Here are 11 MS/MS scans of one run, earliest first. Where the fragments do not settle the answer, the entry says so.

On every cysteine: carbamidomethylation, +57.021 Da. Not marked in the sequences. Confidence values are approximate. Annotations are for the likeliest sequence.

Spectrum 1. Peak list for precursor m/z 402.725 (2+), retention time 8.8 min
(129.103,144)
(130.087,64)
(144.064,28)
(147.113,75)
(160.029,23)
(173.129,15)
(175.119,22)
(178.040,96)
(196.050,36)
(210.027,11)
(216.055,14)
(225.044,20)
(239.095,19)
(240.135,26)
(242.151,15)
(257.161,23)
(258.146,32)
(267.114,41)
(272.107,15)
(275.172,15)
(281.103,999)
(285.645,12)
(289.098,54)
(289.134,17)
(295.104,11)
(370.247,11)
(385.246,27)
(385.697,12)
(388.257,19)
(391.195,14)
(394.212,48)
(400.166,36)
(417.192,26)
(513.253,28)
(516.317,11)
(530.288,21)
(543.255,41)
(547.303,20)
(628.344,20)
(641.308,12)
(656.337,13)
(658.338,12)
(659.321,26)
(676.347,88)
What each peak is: nothing assigned
Assignment: no peptide assigned

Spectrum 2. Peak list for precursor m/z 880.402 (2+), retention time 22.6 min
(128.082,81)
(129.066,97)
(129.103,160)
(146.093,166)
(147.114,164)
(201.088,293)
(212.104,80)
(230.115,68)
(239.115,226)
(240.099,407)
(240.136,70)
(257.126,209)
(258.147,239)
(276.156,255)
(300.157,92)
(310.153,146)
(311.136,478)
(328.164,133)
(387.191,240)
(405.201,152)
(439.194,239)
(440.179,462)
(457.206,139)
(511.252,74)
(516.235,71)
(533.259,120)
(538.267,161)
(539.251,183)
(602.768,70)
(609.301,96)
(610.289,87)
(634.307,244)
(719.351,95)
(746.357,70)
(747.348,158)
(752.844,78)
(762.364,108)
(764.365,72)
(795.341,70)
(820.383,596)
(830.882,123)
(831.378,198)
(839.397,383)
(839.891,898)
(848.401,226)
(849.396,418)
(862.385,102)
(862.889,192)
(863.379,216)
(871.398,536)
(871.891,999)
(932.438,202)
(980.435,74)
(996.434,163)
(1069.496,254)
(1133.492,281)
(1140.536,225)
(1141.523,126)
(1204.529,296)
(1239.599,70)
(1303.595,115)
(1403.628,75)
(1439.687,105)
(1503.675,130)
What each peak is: 147.114 [y(1)]; 276.156 [y(2)]; 405.201 [y(3)]; 533.259 [y(4)]; 634.307 [y(5)]; 762.364 [y(6)]; 849.396 [y(7)]; 996.434 [y(8)]; 1133.492 [y(9)]; 1204.529 [y(10)]; 602.768 [y(10)++]; 1303.595 [y(11)]; 1503.675 [y(13)]; 257.126 [b(2)]; 328.164 [b(3)]; 457.206 [b(4)]; 764.365 [b(7)]; 129.103 [y(1)-H2O]; 258.147 [y(2)-H2O]; 387.191 [y(3)-H2O]; 516.235 [y(4)-NH3]; 932.438 [y(8)-CH4SO]; 1069.496 [y(9)-CH4SO]; 1140.536 [y(10)-CH4SO]; 1239.599 [y(11)-CH4SO]; 1439.687 [y(13)-CH4SO]; 239.115 [b(2)-H2O]; 240.099 [b(2)-NH3]; 310.153 [b(3)-H2O]; 311.136 [b(3)-NH3]; 439.194 [b(4)-H2O]; 440.179 [b(4)-NH3]; 538.267 [b(5)-H2O]; 539.251 [b(5)-NH3]; 609.301 [b(6)-H2O]; 610.289 [b(6)-NH3]; 746.357 [b(7)-H2O]; 747.348 [b(7)-NH3]; 980.435 [b(9)-H2O]; 848.401 [parent-CH4SO++]; 871.398 [parent-H2O++]; 871.891 [parent-NH3++]; 201.088 [internal AE]; 212.104 [internal QT-H2O]; 230.115 [internal QT]; 300.157 [internal AEV]
Assignment: QQAEVAHM[Oxidation]SQTQEEK
Estimated confidence: secure

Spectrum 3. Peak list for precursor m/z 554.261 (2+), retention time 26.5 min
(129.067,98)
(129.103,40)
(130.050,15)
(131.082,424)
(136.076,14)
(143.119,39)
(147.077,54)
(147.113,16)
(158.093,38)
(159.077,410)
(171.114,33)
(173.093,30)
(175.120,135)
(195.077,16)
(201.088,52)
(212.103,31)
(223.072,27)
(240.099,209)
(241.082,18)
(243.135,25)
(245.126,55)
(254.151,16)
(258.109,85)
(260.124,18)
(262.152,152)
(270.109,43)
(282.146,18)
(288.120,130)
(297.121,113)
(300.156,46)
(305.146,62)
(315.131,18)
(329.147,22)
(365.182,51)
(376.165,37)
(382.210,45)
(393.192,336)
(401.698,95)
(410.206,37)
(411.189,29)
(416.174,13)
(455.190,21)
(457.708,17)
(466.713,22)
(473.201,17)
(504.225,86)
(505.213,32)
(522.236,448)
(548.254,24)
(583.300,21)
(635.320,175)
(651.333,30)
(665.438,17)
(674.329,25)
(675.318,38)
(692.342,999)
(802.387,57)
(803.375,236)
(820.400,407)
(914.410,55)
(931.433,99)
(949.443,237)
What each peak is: 175.120 [y(1)]; 262.152 [y(2)]; 393.192 [y(3)]; 522.236 [y(4)]; 635.320 [y(5)]; 692.342 [y(6)]; 820.400 [y(7)]; 949.443 [y(8)]; 159.077 [b(2)]; 288.120 [b(3)]; 416.174 [b(4)]; 473.201 [b(5)]; 158.093 [y(1)-NH3]; 245.126 [y(2)-NH3]; 376.165 [y(3)-NH3]; 504.225 [y(4)-H2O]; 505.213 [y(4)-NH3]; 674.329 [y(6)-H2O]; 675.318 [y(6)-NH3]; 802.387 [y(7)-H2O]; 803.375 [y(7)-NH3]; 401.698 [y(7)-H2O++]; 931.433 [y(8)-H2O]; 466.713 [y(8)-NH3++]; 270.109 [b(3)-H2O]; 455.190 [b(5)-H2O]; 131.082 [a(2)]; 260.124 [a(3)]; 143.119 [internal GL-CO]; 171.114 [internal GL]; 173.093 [internal AE-CO]; 201.088 [internal AE]; 240.099 [internal EQ-H2O]; 243.135 [internal LE]; 258.109 [internal EQ]; 282.146 [internal GLE-H2O]; 297.121 [internal EQG-H2O]; 300.156 [internal GLE]; 315.131 [internal EQG]; 329.147 [internal AEQ]
Assignment: SAEQGLEMSR
Estimated confidence: secure

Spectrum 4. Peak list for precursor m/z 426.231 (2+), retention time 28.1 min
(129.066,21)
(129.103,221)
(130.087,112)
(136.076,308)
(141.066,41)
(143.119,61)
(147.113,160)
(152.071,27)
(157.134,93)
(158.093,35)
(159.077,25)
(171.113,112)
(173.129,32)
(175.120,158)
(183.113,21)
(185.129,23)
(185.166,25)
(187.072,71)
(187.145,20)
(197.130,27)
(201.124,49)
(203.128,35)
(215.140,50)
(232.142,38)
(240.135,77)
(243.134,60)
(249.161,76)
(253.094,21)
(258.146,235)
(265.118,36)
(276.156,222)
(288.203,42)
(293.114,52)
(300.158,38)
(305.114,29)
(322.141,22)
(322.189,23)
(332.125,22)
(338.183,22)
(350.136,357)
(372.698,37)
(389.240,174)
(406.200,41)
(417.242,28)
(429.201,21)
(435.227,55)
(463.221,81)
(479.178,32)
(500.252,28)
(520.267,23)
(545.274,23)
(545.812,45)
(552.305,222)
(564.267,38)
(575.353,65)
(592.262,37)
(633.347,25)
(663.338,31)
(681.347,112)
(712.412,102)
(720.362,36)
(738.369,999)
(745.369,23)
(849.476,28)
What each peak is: 147.113 [y(1)]; 276.156 [y(2)]; 389.240 [y(3)]; 552.305 [y(4)]; 681.347 [y(5)]; 738.369 [y(6)]; 171.113 [b(2)]; 300.158 [b(3)]; 463.221 [b(4)]; 129.103 [y(1)-H2O]; 130.087 [y(1)-NH3]; 258.146 [y(2)-H2O]; 663.338 [y(5)-H2O]; 720.362 [y(6)-H2O]; 143.119 [a(2)]; 435.227 [a(4)]; 159.077 [internal GE-CO]; 187.072 [internal GE]; 215.140 [internal LE-CO]; 243.134 [internal LE]; 265.118 [internal EY-CO]; 293.114 [internal EY]; 332.125 [internal GEY-H2O]; 350.136 [internal GEY]; 406.200 [internal EYL]; 136.076 [immonium Y]
Assignment: IGEYLEK
Estimated confidence: secure

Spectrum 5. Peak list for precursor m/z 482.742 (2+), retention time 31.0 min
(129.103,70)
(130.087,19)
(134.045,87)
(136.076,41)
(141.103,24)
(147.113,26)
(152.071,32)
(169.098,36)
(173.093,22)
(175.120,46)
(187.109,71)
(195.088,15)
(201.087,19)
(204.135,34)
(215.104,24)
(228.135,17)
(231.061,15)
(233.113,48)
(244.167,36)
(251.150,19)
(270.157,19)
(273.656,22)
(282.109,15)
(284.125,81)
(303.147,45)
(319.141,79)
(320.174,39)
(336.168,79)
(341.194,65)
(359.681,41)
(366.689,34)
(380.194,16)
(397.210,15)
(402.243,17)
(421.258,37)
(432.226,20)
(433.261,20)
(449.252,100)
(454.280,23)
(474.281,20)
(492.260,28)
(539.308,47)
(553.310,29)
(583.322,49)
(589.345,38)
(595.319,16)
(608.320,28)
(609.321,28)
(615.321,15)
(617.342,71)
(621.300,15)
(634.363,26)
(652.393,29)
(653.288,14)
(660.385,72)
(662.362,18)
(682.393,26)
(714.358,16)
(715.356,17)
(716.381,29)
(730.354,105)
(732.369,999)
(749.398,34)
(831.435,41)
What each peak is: nothing assigned
Assignment: not identified

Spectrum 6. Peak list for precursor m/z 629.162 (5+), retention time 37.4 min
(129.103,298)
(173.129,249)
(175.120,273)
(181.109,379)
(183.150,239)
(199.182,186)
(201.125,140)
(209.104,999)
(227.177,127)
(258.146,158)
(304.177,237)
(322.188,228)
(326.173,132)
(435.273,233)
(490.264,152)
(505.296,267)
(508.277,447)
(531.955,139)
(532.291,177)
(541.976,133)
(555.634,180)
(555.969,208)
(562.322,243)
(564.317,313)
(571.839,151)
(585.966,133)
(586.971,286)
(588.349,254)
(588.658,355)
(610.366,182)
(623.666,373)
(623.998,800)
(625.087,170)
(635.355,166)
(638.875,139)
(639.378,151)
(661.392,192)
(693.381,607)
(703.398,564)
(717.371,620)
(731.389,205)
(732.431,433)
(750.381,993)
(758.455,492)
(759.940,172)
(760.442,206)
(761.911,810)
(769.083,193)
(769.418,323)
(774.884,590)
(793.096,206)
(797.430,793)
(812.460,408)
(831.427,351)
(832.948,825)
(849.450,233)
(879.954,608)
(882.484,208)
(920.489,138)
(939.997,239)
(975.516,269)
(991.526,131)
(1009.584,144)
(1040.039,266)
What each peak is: 562.322 [y(5)]; 661.392 [y(6)]; 732.431 [y(7)]; 812.460 [y(15)++]; 541.976 [y(15)+++]; 1009.584 [b(9)]; 505.296 [b(9)++]; 610.366 [b(11)++]; 638.875 [b(12)++]; 703.398 [b(13)++]; 759.940 [b(14)++]; 129.103 [y(1)-H2O]; 258.146 [y(2)-NH3]; 326.173 [internal PVE]; 639.378 [b(12)++ isotope]; 760.442 [b(14)++ isotope]
Assignment: SALKRPVEQPLGEIPEKSLHSIAVSSIQK
Estimated confidence: probable
Probable co-eluting peptide: HALLEADVAAHQDRIDGITIQAR (4+), giving 175.120 [y(1)]; 209.104 [b(2)]; 322.188 [b(3)]; 435.273 [b(4)]; 564.317 [b(5)]; 588.349 [y(5)]; 635.355 [b(6)]; 750.381 [b(7)]; 758.455 [y(7)]; 849.450 [b(8)]; 920.489 [b(9)]; 991.526 [b(10)]

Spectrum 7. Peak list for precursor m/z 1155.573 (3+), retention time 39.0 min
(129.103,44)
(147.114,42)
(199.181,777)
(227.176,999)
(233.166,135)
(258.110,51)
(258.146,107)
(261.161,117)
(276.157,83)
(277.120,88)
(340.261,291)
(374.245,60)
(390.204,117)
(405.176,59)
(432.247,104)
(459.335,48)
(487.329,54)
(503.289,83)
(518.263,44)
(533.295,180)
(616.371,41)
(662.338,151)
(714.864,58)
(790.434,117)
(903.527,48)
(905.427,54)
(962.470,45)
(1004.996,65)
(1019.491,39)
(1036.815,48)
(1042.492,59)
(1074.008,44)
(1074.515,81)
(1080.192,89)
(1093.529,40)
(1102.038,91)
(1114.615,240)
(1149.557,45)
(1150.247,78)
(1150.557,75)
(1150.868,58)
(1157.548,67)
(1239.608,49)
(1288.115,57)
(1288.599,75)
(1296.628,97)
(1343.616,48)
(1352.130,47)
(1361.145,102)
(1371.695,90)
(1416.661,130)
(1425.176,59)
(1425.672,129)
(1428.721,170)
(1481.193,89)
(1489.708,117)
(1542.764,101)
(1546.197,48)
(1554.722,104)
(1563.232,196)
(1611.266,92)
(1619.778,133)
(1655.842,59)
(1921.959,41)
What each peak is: 147.114 [y(1)]; 276.157 [y(2)]; 432.247 [y(4)]; 533.295 [y(5)]; 662.338 [y(6)]; 790.434 [y(7)]; 903.527 [y(8)]; 1114.615 [y(10)]; 1371.695 [y(12)]; 1428.721 [y(13)]; 714.864 [y(13)++]; 1542.764 [y(14)]; 1655.842 [y(15)]; 1921.959 [y(17)]; 1004.996 [y(18)++]; 1102.038 [y(20)++]; 1239.608 [y(22)++]; 1296.628 [y(23)++]; 1361.145 [y(24)++]; 1425.176 [y(25)++]; 1489.708 [y(26)++]; 1563.232 [y(27)++]; 1042.492 [y(27)+++]; 1619.778 [y(28)++]; 227.176 [b(2)]; 340.261 [b(3)]; 487.329 [b(4)]; 616.371 [b(5)]; 905.427 [b(15)++]; 129.103 [y(1)-H2O]; 258.146 [y(2)-H2O]; 1093.529 [y(20)-NH3++]; 1157.548 [y(21)-NH3++]; 1288.115 [y(23)-NH3++]; 1352.130 [y(24)-H2O++]; 1416.661 [y(25)-NH3++]; 1481.193 [y(26)-NH3++]; 1554.722 [y(27)-NH3++]; 1611.266 [y(28)-NH3++]; 199.181 [a(2)]; 459.335 [a(4)]; 233.166 [internal IF-CO]; 258.110 [internal EQ]; 261.161 [internal IF]; 277.120 [internal FE]; 374.245 [internal IIF]; 390.204 [internal IFE]; 405.176 [internal FEQ]; 503.289 [internal IIFE]; 518.263 [internal IFEQ]; 1425.672 [y(25)++ isotope]
Assignment: IIIFEQENFQGHSHELNGPCPNLKETGVEK
Estimated confidence: secure

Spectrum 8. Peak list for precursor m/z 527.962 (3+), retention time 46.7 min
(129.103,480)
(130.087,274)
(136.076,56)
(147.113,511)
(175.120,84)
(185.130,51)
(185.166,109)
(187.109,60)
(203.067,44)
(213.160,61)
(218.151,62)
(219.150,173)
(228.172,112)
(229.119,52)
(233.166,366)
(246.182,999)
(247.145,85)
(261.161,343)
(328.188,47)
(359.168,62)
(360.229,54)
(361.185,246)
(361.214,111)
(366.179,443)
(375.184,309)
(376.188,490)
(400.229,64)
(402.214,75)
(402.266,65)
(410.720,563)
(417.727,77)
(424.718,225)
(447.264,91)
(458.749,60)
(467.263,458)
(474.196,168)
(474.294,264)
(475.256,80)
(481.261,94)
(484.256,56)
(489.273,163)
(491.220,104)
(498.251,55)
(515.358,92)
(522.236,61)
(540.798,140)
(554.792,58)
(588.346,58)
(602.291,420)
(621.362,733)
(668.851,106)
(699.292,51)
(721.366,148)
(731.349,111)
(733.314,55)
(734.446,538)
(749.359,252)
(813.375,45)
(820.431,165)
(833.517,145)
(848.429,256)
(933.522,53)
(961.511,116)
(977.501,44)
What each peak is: 147.113 [y(1)]; 246.182 [y(2)]; 474.294 [y(4)]; 621.362 [y(5)]; 734.446 [y(6)]; 833.517 [y(7)]; 203.067 [b(2)]; 359.168 [b(3)]; 474.196 [b(4)]; 602.291 [b(5)]; 749.359 [b(6)]; 375.184 [b(6)++]; 848.429 [b(7)]; 424.718 [b(7)++]; 961.511 [b(8)]; 481.261 [b(8)++]; 554.792 [b(9)++]; 668.851 [b(11)++]; 129.103 [y(1)-H2O]; 130.087 [y(1)-NH3]; 228.172 [y(2)-H2O]; 731.349 [b(6)-H2O]; 366.179 [b(6)-H2O++]; 721.366 [a(6)]; 820.431 [a(7)]; 933.522 [a(8)]; 185.166 [internal VI-CO]; 213.160 [internal VI]; 219.150 [internal FV-CO]; 229.119 [internal LD]; 233.166 [internal IF-CO]; 247.145 [internal FV]; 261.161 [internal IF]; 328.188 [internal LDV]; 360.229 [internal FVI]; 376.188 [internal FLD]; 400.229 [internal RDK]; 475.256 [internal FLDV]; 489.273 [internal IFLD]
Assignment: SDRDKFVIFLDVK
Estimated confidence: secure

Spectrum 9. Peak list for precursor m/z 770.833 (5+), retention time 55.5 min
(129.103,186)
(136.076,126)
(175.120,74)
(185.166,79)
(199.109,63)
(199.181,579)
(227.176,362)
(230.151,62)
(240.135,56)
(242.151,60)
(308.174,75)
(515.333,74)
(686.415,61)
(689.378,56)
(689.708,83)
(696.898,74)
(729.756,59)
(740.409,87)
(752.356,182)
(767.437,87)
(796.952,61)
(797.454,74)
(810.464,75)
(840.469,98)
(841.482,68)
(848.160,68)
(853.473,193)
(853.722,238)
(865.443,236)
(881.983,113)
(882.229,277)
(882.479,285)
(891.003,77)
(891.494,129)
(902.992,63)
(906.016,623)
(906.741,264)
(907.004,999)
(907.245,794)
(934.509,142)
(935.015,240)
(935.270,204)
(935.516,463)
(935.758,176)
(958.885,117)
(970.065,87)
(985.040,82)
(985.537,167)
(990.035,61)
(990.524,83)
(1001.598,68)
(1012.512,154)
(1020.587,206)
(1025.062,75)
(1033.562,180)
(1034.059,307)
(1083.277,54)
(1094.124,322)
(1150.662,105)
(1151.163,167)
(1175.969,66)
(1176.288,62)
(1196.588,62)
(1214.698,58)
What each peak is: 175.120 [y(1)]; 515.333 [y(4)]; 686.415 [y(11)++]; 906.016 [y(15)++]; 970.065 [y(16)++]; 1020.587 [y(17)++]; 1094.124 [y(18)++]; 729.756 [y(18)+++]; 1150.662 [y(19)++]; 1214.698 [y(20)++]; 958.885 [y(24)+++]; 227.176 [b(2)]; 1196.588 [b(10)]; 199.181 [a(2)]; 136.076 [immonium Y]; 1151.163 [y(19)++ isotope]
Assignment: ILVDYDEKGYLLQIFTKPVQDRPTLFLEVIQR
Estimated confidence: probable

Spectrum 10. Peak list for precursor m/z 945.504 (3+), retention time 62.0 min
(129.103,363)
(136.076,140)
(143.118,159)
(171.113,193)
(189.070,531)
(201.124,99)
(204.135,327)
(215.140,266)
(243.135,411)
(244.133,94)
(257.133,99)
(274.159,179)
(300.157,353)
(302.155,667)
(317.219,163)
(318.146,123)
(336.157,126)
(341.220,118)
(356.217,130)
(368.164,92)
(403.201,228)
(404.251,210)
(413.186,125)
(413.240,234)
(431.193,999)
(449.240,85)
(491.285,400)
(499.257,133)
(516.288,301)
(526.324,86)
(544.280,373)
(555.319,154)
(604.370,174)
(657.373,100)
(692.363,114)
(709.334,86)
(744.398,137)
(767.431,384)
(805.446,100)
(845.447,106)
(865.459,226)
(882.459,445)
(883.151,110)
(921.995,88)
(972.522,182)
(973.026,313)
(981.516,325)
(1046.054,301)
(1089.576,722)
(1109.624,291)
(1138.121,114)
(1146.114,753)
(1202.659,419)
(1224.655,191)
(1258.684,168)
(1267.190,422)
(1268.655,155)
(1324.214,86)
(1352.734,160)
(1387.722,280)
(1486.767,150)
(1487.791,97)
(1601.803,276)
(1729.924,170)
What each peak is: 204.135 [y(2)]; 317.219 [y(3)]; 404.251 [y(4)]; 491.285 [y(5)]; 604.370 [y(6)]; 767.431 [y(7)]; 882.459 [y(8)]; 981.516 [y(9)]; 1109.624 [y(10)]; 555.319 [y(10)++]; 1224.655 [y(11)]; 1387.722 [y(12)]; 1486.767 [y(13)]; 1601.803 [y(14)]; 1729.924 [y(15)]; 865.459 [y(15)++]; 921.995 [y(16)++]; 972.522 [y(17)++]; 1046.054 [y(18)++]; 1089.576 [y(19)++]; 1146.114 [y(20)++]; 1202.659 [y(21)++]; 1267.190 [y(22)++]; 189.070 [b(2)]; 302.155 [b(3)]; 431.193 [b(4)]; 544.280 [b(5)]; 657.373 [b(6)]; 744.398 [b(7)]; 129.103 [y(1)-H2O]; 1258.684 [y(22)-NH3++]; 413.186 [b(4)-H2O]; 274.159 [a(3)]; 403.201 [a(4)]; 516.288 [a(5)]; 143.118 [internal GI-CO]; 171.113 [internal GI]; 201.124 [internal LS]; 215.140 [internal TI]; 243.135 [internal IE]; 300.157 [internal GIE]; 318.146 [internal SFT-H2O]; 336.157 [internal SFT]; 356.217 [internal IEI]; 413.240 [internal GIEI]; 449.240 [internal LSFT]; 136.076 [immonium Y]; 973.026 [y(17)++ isotope]
Assignment: MGIEILSFTIKDVYDKVDYLSSLGK
Estimated confidence: secure

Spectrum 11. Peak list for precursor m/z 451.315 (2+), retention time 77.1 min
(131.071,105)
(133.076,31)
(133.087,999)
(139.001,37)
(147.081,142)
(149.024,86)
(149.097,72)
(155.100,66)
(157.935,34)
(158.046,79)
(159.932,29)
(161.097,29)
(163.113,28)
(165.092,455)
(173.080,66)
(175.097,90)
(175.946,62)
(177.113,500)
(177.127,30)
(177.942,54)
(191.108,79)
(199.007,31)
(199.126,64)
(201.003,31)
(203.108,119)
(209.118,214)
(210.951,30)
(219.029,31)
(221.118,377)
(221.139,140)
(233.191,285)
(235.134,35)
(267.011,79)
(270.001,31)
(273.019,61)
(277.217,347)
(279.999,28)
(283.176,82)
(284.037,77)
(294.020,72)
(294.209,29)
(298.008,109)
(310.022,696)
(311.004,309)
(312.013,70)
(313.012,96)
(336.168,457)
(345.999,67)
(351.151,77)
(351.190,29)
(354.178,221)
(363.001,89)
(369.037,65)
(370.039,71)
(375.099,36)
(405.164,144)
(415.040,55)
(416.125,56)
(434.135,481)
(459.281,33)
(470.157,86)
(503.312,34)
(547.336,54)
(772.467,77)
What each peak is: nothing assigned
Assignment: unknown

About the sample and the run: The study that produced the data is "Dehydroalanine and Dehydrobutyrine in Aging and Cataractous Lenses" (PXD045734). The sample derives from Homo sapiens. Lens regions homogenized and split into water-soluble, urea-soluble and urea-insoluble fractions; reduced, alkylated, trypsin-digested, STAGE-tip cleaned; nanoLC C18 90-min gradient, Q Exactive Plus, data-dependent HCD MS/MS. Recorded for this sample: material: lens fiber cells; extract: urea-insoluble fraction; lens region: outer nucleus. Digest: trypsin. Which fragmentation method? HCD.